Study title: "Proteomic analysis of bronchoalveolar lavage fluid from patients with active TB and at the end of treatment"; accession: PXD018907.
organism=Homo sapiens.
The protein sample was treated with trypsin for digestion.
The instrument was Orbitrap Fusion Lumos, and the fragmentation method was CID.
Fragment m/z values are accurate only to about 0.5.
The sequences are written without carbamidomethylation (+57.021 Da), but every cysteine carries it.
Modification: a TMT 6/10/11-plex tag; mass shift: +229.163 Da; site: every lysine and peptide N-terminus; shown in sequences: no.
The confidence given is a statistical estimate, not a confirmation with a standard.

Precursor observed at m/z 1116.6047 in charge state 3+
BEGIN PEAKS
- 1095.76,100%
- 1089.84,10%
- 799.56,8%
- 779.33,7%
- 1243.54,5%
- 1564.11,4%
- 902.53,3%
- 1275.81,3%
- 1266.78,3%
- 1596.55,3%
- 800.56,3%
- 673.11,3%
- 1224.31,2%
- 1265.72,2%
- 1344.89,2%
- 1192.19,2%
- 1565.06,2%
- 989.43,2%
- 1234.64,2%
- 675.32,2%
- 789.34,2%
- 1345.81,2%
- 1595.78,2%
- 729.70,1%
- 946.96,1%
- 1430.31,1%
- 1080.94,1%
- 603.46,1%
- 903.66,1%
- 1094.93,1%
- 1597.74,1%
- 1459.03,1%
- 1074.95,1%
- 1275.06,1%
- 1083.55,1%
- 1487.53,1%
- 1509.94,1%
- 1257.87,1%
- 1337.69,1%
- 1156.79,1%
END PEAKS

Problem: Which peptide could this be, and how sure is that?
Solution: TSQENISFETM(+15.99)YDVLSTKPVLNK
How sure: 99%

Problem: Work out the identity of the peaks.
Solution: y5+ (799.56) | y8+ (1344.89) | y8++ (673.11) | y10++ (779.33) | b6+ (902.53) | b9+ (1265.72) | y5+ M+1 (800.56) | b6+ M+1 (903.66) | y8+ M+1 (1345.81)

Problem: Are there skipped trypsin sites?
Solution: Zero missed sites.

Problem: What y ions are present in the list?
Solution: y5, y8 and y10.

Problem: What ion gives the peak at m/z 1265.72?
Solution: The signal at m/z 1265.72 is annotated b9+: the first 9 residues (TSQENISFE), charge 1+.

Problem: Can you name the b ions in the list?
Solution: b6 and b9.